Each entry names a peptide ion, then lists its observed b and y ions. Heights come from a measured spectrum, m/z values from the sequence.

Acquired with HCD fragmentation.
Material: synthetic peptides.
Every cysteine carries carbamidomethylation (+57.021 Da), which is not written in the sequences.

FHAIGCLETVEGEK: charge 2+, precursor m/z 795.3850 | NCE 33
147.113,0.09 [y1+]
276.155,0.03 [y2+]
285.135,1.00 [b2+]
333.177,0.15 [y3+]
356.172,0.66 [b3+]
462.219,0.14 [y4+]
469.256,0.07 [b4+]
515.245,0.01 [b9++]
526.277,0.02 [b5+]
561.288,0.06 [y5+]
662.336,0.09 [y6+]
686.308,0.03 [b6+]
721.851,0.14 [y13++]
791.378,0.06 [y7+]
799.392,0.02 [b7+]
904.462,0.05 [y8+]
928.435,0.02 [b8+]
1029.482,0.02 [b9+]
1064.493,0.05 [y9+]
1121.514,0.24 [y10+]
1234.598,0.16 [y11+]
1257.593,0.01 [b11+]
1305.635,0.26 [y12+]

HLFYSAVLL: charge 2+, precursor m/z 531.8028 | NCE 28
132.102,0.24 [y1+]
245.186,0.40 [y2+]
251.150,0.09 [b2+]
360.179,0.03 [b6++]
398.219,0.04 [b3+]
409.713,0.02 [b7++]
561.282,0.06 [b4+]
648.314,0.05 [b5+]
719.351,0.61 [b6+]
818.420,1.00 [b7+]
931.504,0.13 [b8+]

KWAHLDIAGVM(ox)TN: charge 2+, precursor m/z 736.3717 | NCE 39
133.061,1.00 [y1+]
234.108,0.86 [y2+]
315.182,0.04 [b2+]
376.198,0.37 [b6++]
381.144,0.23 [y3+]
386.219,0.12 [b3+]
432.740,0.11 [b7++]
468.259,0.13 [b8++]
496.769,0.50 [b9++]
523.278,0.37 [b4+]
546.303,0.06 [b10++]
636.362,0.30 [b5+]
751.389,0.62 [b6+]
864.473,0.31 [b7+]
935.510,0.22 [b8+]
992.531,0.71 [b9+]
1091.600,0.29 [b10+]

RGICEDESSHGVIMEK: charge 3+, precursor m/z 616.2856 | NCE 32
147.113,0.21 [y1+]
276.155,0.07 [y2+]
327.214,0.02 [b3+]
407.218,0.10 [y7++]
450.734,0.05 [y8++]
487.245,0.05 [b4+]
494.250,0.06 [y9++]
520.280,0.04 [y4+]
558.771,0.05 [y10++]
586.243,0.08 [b10++]
614.754,0.33 [b11++]
616.287,1.00 [b5+]
664.288,0.36 [b12++]
676.370,0.13 [y6+]
720.830,0.26 [b13++]
731.314,0.15 [b6+]
786.351,0.05 [b14++]
813.429,0.03 [y7+]
850.872,0.09 [b15++]
860.357,0.08 [b7+]
900.461,0.03 [y8+]
947.389,0.04 [b8+]
987.493,0.02 [y9+]
1034.421,0.09 [b9+]
1171.480,0.02 [b10+]

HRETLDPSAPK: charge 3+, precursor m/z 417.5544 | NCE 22
147.113,0.03 [y1+]
212.109,0.01 [b3++]
244.166,0.13 [y2+]
250.147,0.16 [y5++]
262.632,0.03 [b4++]
307.661,0.03 [y6++]
315.203,0.02 [y3+]
319.174,0.08 [b5++]
376.688,1.00 [b6++]
402.235,0.04 [y4+]
425.214,0.03 [b7++]
468.730,0.09 [b8++]
499.287,0.42 [y5+]
504.249,0.14 [b9++]
524.258,0.02 [b4+]
552.775,0.02 [b10++]
557.299,0.03 [y10++]
614.314,0.06 [y6+]
637.342,0.03 [b5+]
752.369,0.09 [b6+]
1007.490,0.01 [b9+]

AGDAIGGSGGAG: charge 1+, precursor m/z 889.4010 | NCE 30
147.076,0.09 [y2+]
244.093,0.46 [b3+]
261.119,0.15 [y4+]
315.130,1.00 [b4+]
348.151,0.06 [y5+]
405.173,0.18 [y6+]
428.214,0.30 [b5+]
462.194,0.80 [y7+]
485.235,0.11 [b6+]
542.257,0.08 [b7+]
575.278,0.24 [y8+]
629.289,0.13 [b8+]
743.332,0.06 [b10+]
814.369,0.15 [b11+]